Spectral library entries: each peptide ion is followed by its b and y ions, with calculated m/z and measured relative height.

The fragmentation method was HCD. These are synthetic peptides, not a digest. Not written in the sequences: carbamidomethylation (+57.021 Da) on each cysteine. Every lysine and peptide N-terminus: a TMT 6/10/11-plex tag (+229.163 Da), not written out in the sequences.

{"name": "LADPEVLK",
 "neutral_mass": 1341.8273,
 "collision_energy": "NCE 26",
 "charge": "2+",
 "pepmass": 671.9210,
 "data": [[343.254, 12, "b1"], [376.276, 10, "y1"], [414.291, 9, "b2"], [489.360, 6, "y2"], [529.318, 100, "b3"], [588.428, 5, "y3"], [755.414, 3, "b5"], [814.524, 60, "y5"], [854.482, 2, "b6"], [929.551, 4, "y6"], [967.566, 2, "b7"], [1000.588, 5, "y7"]]}

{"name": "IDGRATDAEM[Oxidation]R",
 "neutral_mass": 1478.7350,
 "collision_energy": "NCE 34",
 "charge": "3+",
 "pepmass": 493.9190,
 "data": [[175.119, 18, "y1"], [322.154, 24, "y2"], [336.206, 21, "b4^2"], [343.254, 11, "b1"], [371.724, 3, "b5^2"], [422.248, 3, "b6^2"], [451.197, 2, "y3"], [511.738, 61, "y9^2"], [515.280, 16, "b8^2"], [522.234, 16, "y4"], [569.251, 8, "y10^2"], [579.801, 100, "b9^2"], [637.261, 3, "y5"], [653.319, 10, "b10^2"], [738.309, 3, "y6"], [809.346, 2, "y7"]]}

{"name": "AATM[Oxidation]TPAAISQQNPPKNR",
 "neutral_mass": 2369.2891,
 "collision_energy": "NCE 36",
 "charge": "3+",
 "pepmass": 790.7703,
 "data": [[175.119, 21, "y1"], [289.162, 6, "y2"], [301.207, 31, "b1"], [372.244, 28, "b2"], [420.766, 72, "y5^2"], [473.292, 21, "b3"], [477.788, 15, "y6^2"], [541.817, 11, "y7^2"], [605.846, 10, "y8^2"], [620.328, 16, "b4"], [646.420, 2, "y3"], [649.362, 22, "y9^2"], [705.904, 14, "y10^2"], [721.375, 38, "b5"], [741.423, 11, "y11^2"], [743.473, 21, "y4"], [776.941, 3, "y12^2"], [825.468, 99, "y13^2"], [840.525, 100, "y5"], [875.992, 14, "y14^2"], [889.465, 13, "b7"], [949.509, 3, "y15^2"], [954.568, 43, "y6"], [960.502, 31, "b8"], [1000.033, 4, "y16^2"], [1035.552, 5, "y17^2"], [1041.575, 2, "b16^2"], [1073.586, 16, "b9"], [1082.627, 23, "y7"], [1098.596, 7, "b17^2"], [1160.618, 6, "b10"], [1210.685, 14, "y8"], [1288.677, 3, "b11"], [1297.717, 45, "y9"], [1410.802, 11, "y10"], [1416.735, 2, "b12"], [1481.839, 6, "y11"], [1530.778, 4, "b13"], [1552.876, 3, "y12"], [1649.928, 13, "y13"], [1750.976, 2, "y14"]]}

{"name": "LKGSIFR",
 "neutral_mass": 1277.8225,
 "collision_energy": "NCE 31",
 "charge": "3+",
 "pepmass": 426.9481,
 "data": [[175.119, 92, "y1"], [322.187, 4, "y2"], [343.254, 9, "b1"], [350.760, 10, "b2^2"], [379.270, 7, "b3^2"], [422.786, 74, "b4^2"], [435.271, 2, "y3"], [468.795, 28, "y6^2"], [479.328, 100, "b5^2"], [522.303, 2, "y4"], [552.863, 57, "b6^2"], [579.325, 10, "y5"], [844.566, 2, "b4"], [957.650, 1, "b5"]]}

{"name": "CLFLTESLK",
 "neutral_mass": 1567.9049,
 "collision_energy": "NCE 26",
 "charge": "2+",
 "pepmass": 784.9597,
 "data": [[376.276, 76, "y1"], [390.201, 61, "b1"], [489.360, 15, "y2"], [503.285, 56, "b2"], [576.392, 59, "y3"], [650.353, 64, "b3"], [705.434, 24, "y4"], [763.437, 100, "b4"], [806.482, 93, "y5"], [919.566, 76, "y6"], [993.528, 56, "b6"], [1066.635, 77, "y7"], [1179.719, 54, "y8"], [1193.644, 23, "b8"]]}

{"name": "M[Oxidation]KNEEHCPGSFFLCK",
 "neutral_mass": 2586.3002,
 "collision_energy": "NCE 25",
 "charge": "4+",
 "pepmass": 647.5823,
 "data": [[268.657, 16, "y2^2"], [325.199, 16, "y3^2"], [376.276, 25, "y1"], [398.733, 12, "y4^2"], [415.222, 2, "b6^3"], [468.565, 15, "b7^3"], [472.267, 3, "y5^2"], [489.278, 3, "b4^2"], [500.916, 3, "b8^3"], [519.923, 14, "b9^3"], [536.306, 100, "y2"], [548.934, 28, "b10^3"], [553.799, 3, "b5^2"], [592.820, 24, "y8^2"], [597.957, 42, "b11^3"], [622.329, 21, "b6^2"], [649.390, 56, "y3"], [672.836, 5, "y9^2"], [684.674, 40, "b13^3"], [702.344, 37, "b7^2"], [738.018, 5, "b14^3"], [779.381, 3, "b9^2"], [796.459, 31, "y4"], [822.897, 13, "b10^2"], [896.432, 25, "b11^2"], [943.527, 9, "y5"], [969.966, 30, "b12^2"], [1026.508, 9, "b13^2"], [1030.559, 4, "y6"], [1087.581, 2, "y7"], [1184.634, 7, "y8"]]}

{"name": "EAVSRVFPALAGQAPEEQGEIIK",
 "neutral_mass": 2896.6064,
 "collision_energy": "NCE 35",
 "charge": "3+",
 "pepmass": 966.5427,
 "data": [[359.213, 12, "b1"], [376.276, 80, "y1"], [386.729, 4, "b5^2"], [430.250, 9, "b2"], [489.360, 47, "y2"], [509.798, 7, "b7^2"], [523.308, 4, "y7^2"], [529.318, 8, "b3"], [593.843, 10, "b9^2"], [602.444, 28, "y3"], [636.356, 24, "y9^2"], [650.385, 13, "b10^2"], [685.903, 24, "b11^2"], [714.414, 30, "b12^2"], [731.486, 14, "y4"], [772.451, 10, "b5"], [778.443, 100, "b13^2"], [788.508, 49, "y5"], [813.962, 92, "b14^2"], [862.488, 7, "b15^2"], [871.520, 7, "b6"], [916.567, 24, "y6"], [927.010, 14, "b16^2"], [991.531, 18, "b17^2"], [1018.588, 11, "b7"], [1045.609, 15, "y7"], [1055.560, 10, "b18^2"], [1084.071, 7, "b19^2"], [1148.592, 18, "b20^2"], [1174.652, 8, "y8"], [1186.678, 9, "b9"], [1205.134, 12, "b21^2"], [1261.676, 7, "b22^2"], [1270.208, 7, "y22^2"], [1271.704, 83, "y9"], [1299.762, 9, "b10"], [1342.742, 20, "y10"], [1427.821, 11, "b12"], [1555.879, 12, "b13"], [1626.917, 18, "b14"]]}

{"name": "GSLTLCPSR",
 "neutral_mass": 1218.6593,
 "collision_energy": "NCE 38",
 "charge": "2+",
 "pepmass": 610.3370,
 "data": [[175.119, 87, "y1"], [262.151, 4, "y2"], [287.192, 19, "b1"], [359.204, 35, "y3"], [374.224, 32, "b2"], [487.308, 34, "b3"], [519.234, 15, "y4"], [588.355, 100, "b4"], [632.318, 14, "y5"], [701.440, 91, "b5"], [733.366, 24, "y6"], [846.450, 12, "y7"], [861.470, 74, "b6"], [933.482, 18, "y8"]]}

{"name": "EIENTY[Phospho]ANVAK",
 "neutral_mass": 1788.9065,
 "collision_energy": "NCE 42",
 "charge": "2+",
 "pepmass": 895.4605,
 "data": [[359.213, 100, "b1"], [376.276, 53, "y1"], [447.313, 43, "y2"], [472.297, 31, "b2"], [546.381, 13, "y3"], [601.339, 30, "b3"], [660.424, 13, "y4"], [715.382, 17, "b4"], [731.461, 10, "y5"], [816.430, 15, "b5"], [974.491, 3, "y6"], [1059.460, 4, "b6"], [1075.539, 2, "y7"], [1130.497, 4, "b7"], [1244.540, 6, "b8"], [1343.608, 1, "b9"], [1414.645, 1, "b10"], [1431.708, 1, "y10"]]}

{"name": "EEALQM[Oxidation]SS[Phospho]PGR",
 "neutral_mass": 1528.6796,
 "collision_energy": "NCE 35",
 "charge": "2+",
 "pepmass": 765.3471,
 "data": [[175.119, 20, "y1"], [232.140, 2, "y2"], [329.193, 100, "y3"], [359.213, 17, "b1"], [488.255, 19, "b2"], [559.292, 20, "b3"], [672.377, 26, "b4"], [800.435, 24, "b5"], [947.471, 6, "b6"]]}

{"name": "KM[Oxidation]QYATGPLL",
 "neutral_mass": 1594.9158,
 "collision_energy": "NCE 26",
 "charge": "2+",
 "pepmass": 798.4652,
 "data": [[245.186, 4, "y2"], [342.239, 30, "y3"], [399.260, 16, "y4"], [500.308, 12, "y5"], [548.815, 29, "b5^2"], [571.345, 3, "y6"], [587.428, 6, "b1"], [599.339, 54, "b6^2"], [627.849, 73, "b7^2"], [676.376, 17, "b8^2"], [732.918, 100, "b9^2"], [734.464, 2, "b2"], [862.522, 3, "b3"], [1025.585, 6, "b4"], [1096.623, 12, "b5"], [1197.670, 8, "b6"], [1254.692, 10, "b7"]]}